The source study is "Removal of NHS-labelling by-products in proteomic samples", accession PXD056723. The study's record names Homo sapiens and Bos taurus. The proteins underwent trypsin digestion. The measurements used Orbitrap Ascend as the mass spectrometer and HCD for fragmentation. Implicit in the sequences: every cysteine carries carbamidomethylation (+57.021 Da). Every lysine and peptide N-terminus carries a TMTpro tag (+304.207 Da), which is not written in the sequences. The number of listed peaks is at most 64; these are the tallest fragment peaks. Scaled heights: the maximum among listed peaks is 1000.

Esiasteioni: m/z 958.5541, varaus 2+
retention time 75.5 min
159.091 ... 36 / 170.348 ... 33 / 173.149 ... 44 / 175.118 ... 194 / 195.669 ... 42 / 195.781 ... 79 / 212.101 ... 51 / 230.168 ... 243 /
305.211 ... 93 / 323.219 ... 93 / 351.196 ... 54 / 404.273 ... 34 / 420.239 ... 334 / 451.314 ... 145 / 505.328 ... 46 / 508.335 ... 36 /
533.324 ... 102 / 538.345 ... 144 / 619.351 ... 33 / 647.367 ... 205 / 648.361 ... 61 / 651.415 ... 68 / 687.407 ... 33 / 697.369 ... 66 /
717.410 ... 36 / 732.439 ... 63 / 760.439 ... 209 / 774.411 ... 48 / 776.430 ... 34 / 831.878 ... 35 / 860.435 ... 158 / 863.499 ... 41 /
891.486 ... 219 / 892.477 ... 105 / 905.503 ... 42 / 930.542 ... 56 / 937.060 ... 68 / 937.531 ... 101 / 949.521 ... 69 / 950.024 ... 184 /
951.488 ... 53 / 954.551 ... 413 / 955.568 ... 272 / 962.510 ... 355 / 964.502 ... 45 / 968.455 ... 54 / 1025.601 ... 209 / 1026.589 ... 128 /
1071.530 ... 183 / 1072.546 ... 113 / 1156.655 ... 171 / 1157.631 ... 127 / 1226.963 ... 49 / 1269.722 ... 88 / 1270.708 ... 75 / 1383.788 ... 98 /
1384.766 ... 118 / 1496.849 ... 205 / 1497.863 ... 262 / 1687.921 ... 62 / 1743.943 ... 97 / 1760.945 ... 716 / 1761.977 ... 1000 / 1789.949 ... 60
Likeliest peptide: DLNLMAPGLTIQAVR - probable
Calculated monoisotopic mass: 1915.0886 Da
Precursor mass error: +2.7 ppm
Intensity explained: 41%
Bond coverage: 8 of 14
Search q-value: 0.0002
Taxon: Homo sapiens
Stretches of unproven order: P7-L9, T10-V14
Annotation: y9 (954.55) | b6 (962.51) | b1 (420.24) | y14 iso1 (1497.86) | b5 (891.49) | y10 (1025.60) | b4 (760.44) | y14 (1496.85) | b3 (647.37) | y1 (175.12) | p-NH3(2+) (950.02) | y11 (1156.66) | b2 (533.32) | y9-NH3 (937.53) | y13 (1383.79) | whole tag (305.21) | y12 (1269.72) | p-H2O(2+) (949.52) | a2 (505.33) | y6 (687.41)